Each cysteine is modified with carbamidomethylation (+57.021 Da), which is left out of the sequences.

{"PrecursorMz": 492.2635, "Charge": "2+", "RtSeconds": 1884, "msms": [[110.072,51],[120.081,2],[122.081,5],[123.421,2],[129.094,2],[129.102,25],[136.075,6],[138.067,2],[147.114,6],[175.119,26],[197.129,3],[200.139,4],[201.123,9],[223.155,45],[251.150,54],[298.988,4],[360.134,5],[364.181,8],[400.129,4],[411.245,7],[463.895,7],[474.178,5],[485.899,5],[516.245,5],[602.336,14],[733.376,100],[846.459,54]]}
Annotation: {"y1": 175.119, "y5": 602.336, "y6": 733.376, "y7": 846.459, "b2": 251.150, "b3-H2O": 364.181, "a2": 223.155, "immonium H": 110.072}
Suggested sequence: HLMQNGKR 98%
Mods: none
Monoisotopic mass: 982.5131 Da
Intensity explained: 76%
Cleavages seen: 4 of 7
Neutral mass: 982.512 Da

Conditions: The sample was prepared from Homo sapiens. Fragment ions were generated by HCD.